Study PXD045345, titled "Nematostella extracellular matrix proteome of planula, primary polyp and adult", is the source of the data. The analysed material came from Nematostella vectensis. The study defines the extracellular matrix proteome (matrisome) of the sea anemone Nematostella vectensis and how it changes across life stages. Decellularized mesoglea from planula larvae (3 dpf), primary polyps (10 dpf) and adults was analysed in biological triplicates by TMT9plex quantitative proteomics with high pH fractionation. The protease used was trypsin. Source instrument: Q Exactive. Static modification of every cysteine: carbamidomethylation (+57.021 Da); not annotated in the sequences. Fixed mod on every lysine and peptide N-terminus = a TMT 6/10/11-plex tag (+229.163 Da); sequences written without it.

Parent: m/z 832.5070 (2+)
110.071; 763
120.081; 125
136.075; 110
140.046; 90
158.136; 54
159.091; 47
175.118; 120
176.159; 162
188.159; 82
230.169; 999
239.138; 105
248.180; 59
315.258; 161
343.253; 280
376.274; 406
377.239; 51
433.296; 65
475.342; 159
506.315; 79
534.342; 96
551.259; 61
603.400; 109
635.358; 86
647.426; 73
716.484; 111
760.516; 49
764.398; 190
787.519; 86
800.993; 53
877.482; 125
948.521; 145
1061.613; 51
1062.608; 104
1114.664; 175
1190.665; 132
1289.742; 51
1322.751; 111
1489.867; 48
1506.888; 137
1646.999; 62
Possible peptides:
* LYEELALQVK | 99%
Chemical formula: C72[13C]8H132N14[15N]2O21
Monoisotopic mass: 1662.9962 Da
Mass error: +1.9 ppm
Matched intensity: 52%
Cleavages seen: 9 of 9
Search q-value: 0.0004
Protein's organism: Nematostella vectensis
Residues the ladder does not order: none
Labelled peaks: y1+ at 376.274, y2+ at 475.342, y3+ at 603.400, y4+ at 716.484, y5+ at 787.519, b1+ at 343.253, b2+ at 506.315, b3+ at 635.358, b4+ at 764.398, b5+ at 877.482, b6+ at 948.521, b7+ at 1061.613, a1+ at 315.258, Y immonium at 136.075, intact tag at 230.169